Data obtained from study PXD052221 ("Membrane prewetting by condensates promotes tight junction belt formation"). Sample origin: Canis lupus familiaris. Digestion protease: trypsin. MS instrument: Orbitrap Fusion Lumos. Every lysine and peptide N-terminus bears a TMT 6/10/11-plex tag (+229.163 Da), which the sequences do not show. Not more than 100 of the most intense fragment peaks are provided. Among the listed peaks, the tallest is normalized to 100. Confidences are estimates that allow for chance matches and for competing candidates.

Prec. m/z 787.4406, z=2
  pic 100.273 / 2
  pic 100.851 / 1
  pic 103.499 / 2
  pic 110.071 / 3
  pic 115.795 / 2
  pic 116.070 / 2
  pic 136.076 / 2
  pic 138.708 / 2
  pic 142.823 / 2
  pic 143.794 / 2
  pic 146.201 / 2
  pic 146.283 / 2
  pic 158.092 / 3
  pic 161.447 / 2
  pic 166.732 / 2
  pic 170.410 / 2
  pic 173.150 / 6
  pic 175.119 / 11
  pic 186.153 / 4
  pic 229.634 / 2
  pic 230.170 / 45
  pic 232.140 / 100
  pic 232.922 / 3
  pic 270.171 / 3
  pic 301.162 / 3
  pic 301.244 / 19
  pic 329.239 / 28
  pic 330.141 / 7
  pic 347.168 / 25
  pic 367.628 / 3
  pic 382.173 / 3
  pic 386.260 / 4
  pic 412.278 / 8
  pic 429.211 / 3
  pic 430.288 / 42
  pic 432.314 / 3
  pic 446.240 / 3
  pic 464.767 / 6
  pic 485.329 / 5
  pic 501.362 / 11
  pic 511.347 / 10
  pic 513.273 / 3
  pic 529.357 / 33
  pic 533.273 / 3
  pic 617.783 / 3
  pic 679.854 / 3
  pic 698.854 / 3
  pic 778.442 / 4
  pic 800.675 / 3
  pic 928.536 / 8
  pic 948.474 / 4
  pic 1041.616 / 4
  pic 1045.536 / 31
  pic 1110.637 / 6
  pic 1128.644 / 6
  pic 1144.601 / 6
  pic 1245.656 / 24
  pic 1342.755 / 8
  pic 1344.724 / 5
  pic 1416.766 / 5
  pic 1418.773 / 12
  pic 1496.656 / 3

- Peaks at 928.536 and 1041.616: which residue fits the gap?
  The gap equals 113.080 and corresponds to leucine or isoleucine (L/I), which has a residue mass of 113.084.

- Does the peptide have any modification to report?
  Yes (deamidation on N11).

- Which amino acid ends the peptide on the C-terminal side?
  The residue is arginine (R).

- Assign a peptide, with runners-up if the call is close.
  1) VTVPSNTISVN[+0.9840]GR (0.99)

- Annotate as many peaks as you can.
  232.140 = y2, 230.170 = tag ion, 430.288 = b2, 529.357 = b3, 1045.536 = y10, 329.239 = b1, 347.168 = y3, 1245.656 = y12, 301.244 = a1, 501.362 = a3, 175.119 = y1, 511.347 = b3-18, 928.536 = b7, 412.278 = b2-18, 1342.755 = b11, 330.141 = y3-17, 1144.601 = y11, 1110.637 = b9-18, 1128.644 = b9, 948.474 = y9, 778.442 = precursor-18^2, 1041.616 = b8, 533.273 = y5, 429.211 = y4-17, 158.092 = y1-17, 446.240 = y4

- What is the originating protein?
  Cordon-bleu ubiquitin-like domain-containing protein (A0A8C0TMM2), residues 1364 to 1376 (other genes whose proteins hold it: 15).

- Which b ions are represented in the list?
  b1, b2, b3, b7, b8, b9 and b11.

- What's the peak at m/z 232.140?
  For m/z 232.140, the assignment is y2: the last 2 residues (GR), charge 1+.

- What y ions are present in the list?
  y1, y2, y3, y4, y5, y9, y10, y11 and y12.